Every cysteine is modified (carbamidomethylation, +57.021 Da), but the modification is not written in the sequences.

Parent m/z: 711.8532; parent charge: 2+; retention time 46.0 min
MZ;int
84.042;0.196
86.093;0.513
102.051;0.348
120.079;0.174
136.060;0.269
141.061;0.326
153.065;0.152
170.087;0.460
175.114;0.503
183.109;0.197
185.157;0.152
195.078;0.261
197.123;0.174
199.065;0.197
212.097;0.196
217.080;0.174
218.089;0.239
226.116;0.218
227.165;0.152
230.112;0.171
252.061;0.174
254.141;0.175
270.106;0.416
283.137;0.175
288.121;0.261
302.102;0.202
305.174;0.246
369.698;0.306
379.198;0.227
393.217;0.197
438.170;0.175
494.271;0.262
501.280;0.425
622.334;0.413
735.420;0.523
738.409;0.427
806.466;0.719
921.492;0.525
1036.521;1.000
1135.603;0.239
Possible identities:
1. ASEVDDALQTAFR (secure)
Modifications: none
Calculated mass: 1421.6787 Da
Order not fixed by the main ion series: A1-E3, A11-F12
Peaks accounted for:
120.079  F immonium
141.061  b2-H2O
175.114  y1
217.080  internal-SE
230.112  internal-QT
270.106  b3-H2O
288.121  b3
302.102  internal-DDA
305.174  y2-NH3
393.217  y3
494.271  y4
622.334  y5
735.420  y6
806.466  y7
921.492  y8
1036.521  y9
1135.603  y10

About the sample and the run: The proteins were cleaved with trypsin.